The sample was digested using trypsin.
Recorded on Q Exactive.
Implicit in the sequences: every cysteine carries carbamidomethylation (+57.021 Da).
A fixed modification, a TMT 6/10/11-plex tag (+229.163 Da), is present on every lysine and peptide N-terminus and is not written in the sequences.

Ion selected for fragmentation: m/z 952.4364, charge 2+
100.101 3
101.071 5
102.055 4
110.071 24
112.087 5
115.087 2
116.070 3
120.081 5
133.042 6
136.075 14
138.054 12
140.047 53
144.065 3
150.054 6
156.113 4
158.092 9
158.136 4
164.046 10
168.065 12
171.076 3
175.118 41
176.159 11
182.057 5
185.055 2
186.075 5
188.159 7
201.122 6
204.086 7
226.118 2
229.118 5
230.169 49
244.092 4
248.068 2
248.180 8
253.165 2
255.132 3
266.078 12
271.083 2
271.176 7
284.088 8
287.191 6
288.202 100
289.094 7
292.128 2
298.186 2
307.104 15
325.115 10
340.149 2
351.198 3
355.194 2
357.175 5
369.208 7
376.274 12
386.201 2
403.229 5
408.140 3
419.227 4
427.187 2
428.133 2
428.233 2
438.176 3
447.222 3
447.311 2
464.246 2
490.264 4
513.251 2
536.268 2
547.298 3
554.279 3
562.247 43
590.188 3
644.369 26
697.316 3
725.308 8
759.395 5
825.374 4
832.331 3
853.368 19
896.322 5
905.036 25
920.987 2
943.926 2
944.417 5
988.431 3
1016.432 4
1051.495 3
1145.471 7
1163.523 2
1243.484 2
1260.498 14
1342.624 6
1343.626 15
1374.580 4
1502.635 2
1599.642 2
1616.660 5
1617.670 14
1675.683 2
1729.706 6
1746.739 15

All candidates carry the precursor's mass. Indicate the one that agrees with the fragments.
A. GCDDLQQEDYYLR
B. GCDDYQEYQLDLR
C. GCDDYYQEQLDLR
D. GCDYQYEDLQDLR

Candidate D.

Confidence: 0.99
Fragment matches: 288.202 y2 | 230.169 cleaved tag | 562.247 b3 | 175.118 y1 | 644.369 y5 | 853.368 b5 | 1260.498 b8 | 1617.670 y12 | 136.075 Imm-Y | 158.092 y1-17 | 725.308 b4 | 271.176 y2-17 | 1145.471 b7 | 1342.624 y10 | 287.191 b1 | 201.122 int. DL-28 | 133.042 Imm-C(cam) | 101.071 Imm-Q | 759.395 y6 | 112.087 Imm-R-17 | 1616.660 b11 | 229.118 int. DL | 403.229 y3 | 357.175 int. DLQ | 825.374 a5 | 102.055 Imm-E | 244.092 int. QD | 1016.432 b6 | 419.227 a2 | 408.140 int. YED | 447.222 b2 | 988.431 a6 | 697.316 a4 | 1051.495 y8 | 1243.484 b8-17 | 292.128 int. YQ | 386.201 y3-17 | 1599.642 b11-17 | 943.926 parent-17^2